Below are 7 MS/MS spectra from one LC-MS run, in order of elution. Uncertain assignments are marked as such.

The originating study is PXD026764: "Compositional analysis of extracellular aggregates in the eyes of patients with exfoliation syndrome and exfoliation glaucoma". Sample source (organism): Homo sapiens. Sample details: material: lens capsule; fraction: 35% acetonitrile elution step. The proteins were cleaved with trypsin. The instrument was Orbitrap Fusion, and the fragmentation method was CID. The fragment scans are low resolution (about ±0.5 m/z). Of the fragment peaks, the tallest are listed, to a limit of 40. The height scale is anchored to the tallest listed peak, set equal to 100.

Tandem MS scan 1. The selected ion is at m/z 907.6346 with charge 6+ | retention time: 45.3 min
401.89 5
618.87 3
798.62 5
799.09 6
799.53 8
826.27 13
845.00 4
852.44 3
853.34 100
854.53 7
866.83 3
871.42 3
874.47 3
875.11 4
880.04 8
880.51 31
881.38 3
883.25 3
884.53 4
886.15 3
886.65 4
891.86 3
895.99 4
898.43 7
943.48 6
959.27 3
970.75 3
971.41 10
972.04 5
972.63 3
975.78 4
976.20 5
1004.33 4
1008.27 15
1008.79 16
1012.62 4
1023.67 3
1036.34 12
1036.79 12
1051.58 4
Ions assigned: none made
Likeliest peptide: unassigned

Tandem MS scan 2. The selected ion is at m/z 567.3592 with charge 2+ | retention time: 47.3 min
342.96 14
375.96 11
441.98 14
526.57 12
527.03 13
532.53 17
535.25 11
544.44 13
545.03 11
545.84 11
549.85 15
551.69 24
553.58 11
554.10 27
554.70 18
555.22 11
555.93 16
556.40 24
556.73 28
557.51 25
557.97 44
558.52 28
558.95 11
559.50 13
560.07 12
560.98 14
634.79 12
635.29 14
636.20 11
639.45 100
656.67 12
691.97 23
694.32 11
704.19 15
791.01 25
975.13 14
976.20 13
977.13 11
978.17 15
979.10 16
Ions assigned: none made
Likeliest peptide: unidentified

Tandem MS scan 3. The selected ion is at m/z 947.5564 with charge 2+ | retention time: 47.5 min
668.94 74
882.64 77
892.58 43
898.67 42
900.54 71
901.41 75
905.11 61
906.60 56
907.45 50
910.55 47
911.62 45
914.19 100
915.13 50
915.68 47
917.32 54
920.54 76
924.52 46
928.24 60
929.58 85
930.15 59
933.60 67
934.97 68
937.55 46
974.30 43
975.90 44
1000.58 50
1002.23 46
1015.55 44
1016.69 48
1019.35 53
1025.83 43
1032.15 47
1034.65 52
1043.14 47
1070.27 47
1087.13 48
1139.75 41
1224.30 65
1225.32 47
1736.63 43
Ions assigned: none made
Likeliest peptide: unassigned

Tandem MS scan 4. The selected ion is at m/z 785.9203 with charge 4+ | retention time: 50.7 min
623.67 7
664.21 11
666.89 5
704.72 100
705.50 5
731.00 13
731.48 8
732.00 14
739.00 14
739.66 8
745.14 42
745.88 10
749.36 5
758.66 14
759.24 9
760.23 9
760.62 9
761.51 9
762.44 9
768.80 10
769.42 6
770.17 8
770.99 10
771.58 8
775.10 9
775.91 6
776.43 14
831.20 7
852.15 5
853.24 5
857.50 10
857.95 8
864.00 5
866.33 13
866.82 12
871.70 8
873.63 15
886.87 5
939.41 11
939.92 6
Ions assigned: none made
Likeliest peptide: none found

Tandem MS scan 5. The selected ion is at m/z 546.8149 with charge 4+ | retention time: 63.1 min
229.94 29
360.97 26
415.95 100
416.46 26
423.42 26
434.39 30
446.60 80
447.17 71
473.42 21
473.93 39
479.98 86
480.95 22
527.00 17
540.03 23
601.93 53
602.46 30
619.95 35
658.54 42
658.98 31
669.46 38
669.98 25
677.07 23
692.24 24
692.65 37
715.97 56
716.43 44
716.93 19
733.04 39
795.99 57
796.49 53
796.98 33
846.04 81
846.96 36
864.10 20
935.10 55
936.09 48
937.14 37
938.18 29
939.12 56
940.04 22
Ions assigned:
619.95	y5
846.04	y7
423.42	y7(2+)
602.46	y8(2+)
658.54	y9(2+)
715.97	y10(2+)
795.99	y11(2+)
479.98	b2
434.39	b5(2+)
669.46	b7(2+)
480.95	b2 iso1
846.96	y7 iso1
Likeliest peptide: [TMT6plex]-LHLC[Carbamidomethyl]DIK[TMT6plex]PENFAIR 60%; alternatively something unlisted 40%

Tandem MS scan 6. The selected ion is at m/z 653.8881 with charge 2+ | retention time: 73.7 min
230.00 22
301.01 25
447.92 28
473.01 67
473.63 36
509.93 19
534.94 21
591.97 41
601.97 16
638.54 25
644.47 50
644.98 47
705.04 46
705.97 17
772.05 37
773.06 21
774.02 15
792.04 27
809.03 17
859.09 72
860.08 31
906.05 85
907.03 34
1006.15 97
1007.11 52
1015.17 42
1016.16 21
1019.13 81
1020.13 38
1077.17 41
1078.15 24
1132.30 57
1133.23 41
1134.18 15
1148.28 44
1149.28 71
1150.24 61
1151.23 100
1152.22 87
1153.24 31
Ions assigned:
601.97	y5
772.05	y7
859.09	y8
1006.15	y9
447.92	b2
534.94	b3
591.97	b4
705.04	b5
792.04	b6
906.05	b7
1019.13	b8
1132.30	b9
644.47	parent-H2O(2+)
705.97	b5 iso1
773.06	y7 iso1
860.08	y8 iso1
907.03	b7 iso1
1007.11	y9 iso1
1020.13	b8 iso1
1133.23	b9 iso1
Likeliest peptide: [TMT6plex]-AFSGLSNLLR 98%
Source protein: Leucine-rich repeat neuronal protein 2 (LRRN2, O75325) | Organism: Homo sapiens

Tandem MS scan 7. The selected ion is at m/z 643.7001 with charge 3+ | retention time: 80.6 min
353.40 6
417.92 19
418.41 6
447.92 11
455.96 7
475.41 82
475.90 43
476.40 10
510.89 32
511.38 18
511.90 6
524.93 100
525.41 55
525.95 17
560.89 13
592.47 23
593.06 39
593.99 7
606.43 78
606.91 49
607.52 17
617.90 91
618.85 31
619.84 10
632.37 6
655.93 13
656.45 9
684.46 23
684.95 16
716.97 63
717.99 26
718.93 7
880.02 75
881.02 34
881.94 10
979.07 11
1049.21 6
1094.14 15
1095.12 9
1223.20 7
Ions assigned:
447.92	y3
560.89	y4
617.90	y5
716.97	y6
880.02	y7
979.07	y8
1094.14	y9
1223.20	y10
455.96	b2
593.06	b3
353.40	b4(2+)
417.92	b5(2+)
475.41	b6(2+)
1049.21	b7
524.93	b7(2+)
606.43	b8(2+)
655.93	b9(2+)
684.46	b10(2+)
593.99	b3 iso1
618.85	y5 iso1
717.99	y6 iso1
881.02	y7 iso1
1095.12	y9 iso1
Likeliest peptide: [TMT6plex]-LLHLEDVYVGLC[Carbamidomethyl]LR 99%
Source protein: Beta-1,3-galactosyltransferase 1 (B3GALT1, Q9Y5Z6) | Organism: Homo sapiens